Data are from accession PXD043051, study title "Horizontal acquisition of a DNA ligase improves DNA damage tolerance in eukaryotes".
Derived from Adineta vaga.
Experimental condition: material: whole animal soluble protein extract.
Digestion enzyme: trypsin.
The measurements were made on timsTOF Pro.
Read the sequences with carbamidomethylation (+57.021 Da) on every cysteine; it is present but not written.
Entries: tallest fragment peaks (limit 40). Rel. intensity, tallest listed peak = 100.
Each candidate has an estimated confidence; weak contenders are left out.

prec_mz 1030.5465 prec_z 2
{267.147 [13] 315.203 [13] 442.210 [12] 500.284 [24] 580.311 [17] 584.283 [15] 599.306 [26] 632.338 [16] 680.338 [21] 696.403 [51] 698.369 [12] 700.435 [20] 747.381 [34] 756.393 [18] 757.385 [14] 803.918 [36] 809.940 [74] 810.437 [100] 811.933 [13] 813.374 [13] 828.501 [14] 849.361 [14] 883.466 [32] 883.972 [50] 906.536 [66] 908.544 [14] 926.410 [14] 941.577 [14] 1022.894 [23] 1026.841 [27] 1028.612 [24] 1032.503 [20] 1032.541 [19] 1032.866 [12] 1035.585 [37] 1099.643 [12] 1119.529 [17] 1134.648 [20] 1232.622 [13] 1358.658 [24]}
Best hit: FFFPNCIVEPIPVGQPAK
Assignment confidence: 90%
Mods: only the fixed ones
Elemental formula: C99H146N22O24S
Monoisotopic mass: 2059.0601 Da
Precursor mass error: +8.9 ppm
Intensity explained: 52%
Cleavages seen: 8 of 17
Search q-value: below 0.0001
Measured neutral mass: 2059.078 Da
Stretches of unproven order: P4-I7, P10-I11, P12-V13, G14-Q15, P16-K18
Assigned peaks: 810.437 = y_15++ M+1; 809.940 = y_15++; 906.536 = y_9; 696.403 = y_7; 883.972 = y_16++ M+1; 1035.585 = y_10; 883.466 = y_16++; 500.284 = y_5; 1134.648 = y_11; 584.283 = PNCIV internal; 926.410 = b_7; 267.147 = a_2; 315.203 = y_3; 442.210 = b_3